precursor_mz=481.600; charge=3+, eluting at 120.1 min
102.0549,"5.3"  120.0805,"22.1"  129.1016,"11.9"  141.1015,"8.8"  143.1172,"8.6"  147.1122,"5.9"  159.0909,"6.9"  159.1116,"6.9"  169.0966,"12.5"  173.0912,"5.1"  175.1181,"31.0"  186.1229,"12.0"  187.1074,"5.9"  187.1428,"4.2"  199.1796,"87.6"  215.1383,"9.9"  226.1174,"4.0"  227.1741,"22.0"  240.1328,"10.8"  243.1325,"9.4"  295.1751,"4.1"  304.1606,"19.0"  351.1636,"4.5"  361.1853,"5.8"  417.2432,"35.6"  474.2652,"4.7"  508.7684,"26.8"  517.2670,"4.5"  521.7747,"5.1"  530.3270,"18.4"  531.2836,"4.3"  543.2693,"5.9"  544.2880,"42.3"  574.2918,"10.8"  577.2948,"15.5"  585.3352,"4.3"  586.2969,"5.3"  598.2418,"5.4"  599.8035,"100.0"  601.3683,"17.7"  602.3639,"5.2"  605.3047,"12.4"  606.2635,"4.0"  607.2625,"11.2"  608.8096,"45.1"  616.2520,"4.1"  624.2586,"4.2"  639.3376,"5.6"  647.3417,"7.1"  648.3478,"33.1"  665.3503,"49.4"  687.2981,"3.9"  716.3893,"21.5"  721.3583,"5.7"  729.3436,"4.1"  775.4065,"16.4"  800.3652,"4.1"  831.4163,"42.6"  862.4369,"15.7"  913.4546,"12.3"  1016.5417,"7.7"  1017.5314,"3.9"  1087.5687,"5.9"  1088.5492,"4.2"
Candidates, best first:
* LLEAK(cam)DDALIER: 90%
Modifications: carbamidomethylation on K5 | Calculated monoisotopic mass: 1441.7777 Da | Bond coverage: 11 of 11 | Residues whose order the peaks leave open: none
Assignments:
| m/z | ion |
|---|---|
| 102.0549 | imm. E |
| 175.1181 | y1 |
| 199.1796 | a2 |
| 215.1383 | LE-CO internal |
| 227.1741 | b2 |
| 243.1325 | LE internal |
| 304.1606 | y2 |
| 417.2432 | y3 |
| 508.7684 | y8++ |
| 530.3270 | y4 |
| 544.2880 | y9++ |
| 599.8035 | y10-H2O++ |
| 601.3683 | y5 |
| 608.8096 | y10++ |
| 665.3503 | y11++ |
| 716.3893 | y6 |
| 831.4163 | y7 |
| 913.4546 | b8 |
| 1087.5687 | y9 |

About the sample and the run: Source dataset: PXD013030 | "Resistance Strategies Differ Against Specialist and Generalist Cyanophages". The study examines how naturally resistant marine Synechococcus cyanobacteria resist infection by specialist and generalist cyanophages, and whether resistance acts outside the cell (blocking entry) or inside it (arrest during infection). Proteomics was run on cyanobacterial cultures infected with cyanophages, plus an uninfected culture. The sample: organism: Synechococcus; treatment: cyanophage infection. Digested with trypsin. The instrument was Q Exactive, and the fragmentation method was HCD.